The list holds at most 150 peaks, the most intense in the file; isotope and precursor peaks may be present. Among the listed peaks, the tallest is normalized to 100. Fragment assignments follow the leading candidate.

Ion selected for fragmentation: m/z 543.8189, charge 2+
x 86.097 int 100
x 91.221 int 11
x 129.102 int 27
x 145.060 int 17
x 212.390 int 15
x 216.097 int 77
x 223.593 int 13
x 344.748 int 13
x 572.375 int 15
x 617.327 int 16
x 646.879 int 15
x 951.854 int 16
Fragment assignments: 572.375 -> y5, 145.060 -> b2 +SG, 216.097 -> b3 +A, 129.102 -> y1-H2O, 86.097 -> L/I immonium
Leading candidate: SGAIWTVKPK (prob. 90%)
Modifications: none
Calculated mass: 1085.6233 Da
Precursor error: -0.1 ppm
Cleavages seen: 3 of 9
Protein's organism: Nitrososphaera viennensis
Precursor neutral mass: 1085.623 Da
Order taken from the database: S1-G2, I4-W5, T6-K10

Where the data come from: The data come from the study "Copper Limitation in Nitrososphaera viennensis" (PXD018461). Sample species: Nitrososphaera viennensis EN76. Protein cleavage by trypsin. Spectra from Q Exactive Plus. These are deconvoluted peaks, so an ion of higher charge, the precursor included, can appear at its 1+ m/z.